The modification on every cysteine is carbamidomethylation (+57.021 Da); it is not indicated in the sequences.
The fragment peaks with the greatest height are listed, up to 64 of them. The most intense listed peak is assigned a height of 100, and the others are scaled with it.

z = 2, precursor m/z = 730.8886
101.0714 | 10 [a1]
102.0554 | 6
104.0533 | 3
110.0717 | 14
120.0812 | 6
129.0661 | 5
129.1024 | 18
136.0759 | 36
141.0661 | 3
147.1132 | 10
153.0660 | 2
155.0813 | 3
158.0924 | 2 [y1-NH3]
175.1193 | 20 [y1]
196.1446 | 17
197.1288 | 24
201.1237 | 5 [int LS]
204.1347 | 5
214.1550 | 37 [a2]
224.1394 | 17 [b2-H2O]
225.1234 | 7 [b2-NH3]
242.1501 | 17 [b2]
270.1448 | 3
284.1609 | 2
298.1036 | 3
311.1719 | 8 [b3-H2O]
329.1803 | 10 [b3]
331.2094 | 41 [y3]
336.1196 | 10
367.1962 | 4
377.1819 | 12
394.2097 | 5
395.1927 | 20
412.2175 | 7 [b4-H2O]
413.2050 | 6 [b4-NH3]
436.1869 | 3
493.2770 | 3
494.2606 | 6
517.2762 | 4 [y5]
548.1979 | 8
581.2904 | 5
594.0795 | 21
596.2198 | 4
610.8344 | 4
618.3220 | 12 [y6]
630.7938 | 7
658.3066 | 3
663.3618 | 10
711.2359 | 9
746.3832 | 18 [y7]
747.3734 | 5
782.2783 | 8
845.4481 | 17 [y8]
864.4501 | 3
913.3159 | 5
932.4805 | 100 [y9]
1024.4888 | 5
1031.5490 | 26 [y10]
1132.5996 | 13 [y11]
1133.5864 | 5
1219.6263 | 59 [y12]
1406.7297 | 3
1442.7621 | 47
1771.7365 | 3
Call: QLSTVSVQTADGVR
Est. probability: 99%
Modified residues: none | Calculated mass: 1459.7631 Da | Precursor mass error: -0.3 ppm | Intensity explained: 54% | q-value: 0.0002 | Stretches of unproven order: Q1-L2, A10-D11, G12-V13

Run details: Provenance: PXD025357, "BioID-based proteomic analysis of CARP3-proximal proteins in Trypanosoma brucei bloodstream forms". In terms of species, the sample is from Trypanosoma brucei. Conditions of this sample: material: cells; time: bloodstream form. Protease: trypsin. Measured on Q Exactive. Where isotope peaks gave a fragment's charge, it was converted to its singly charged m/z.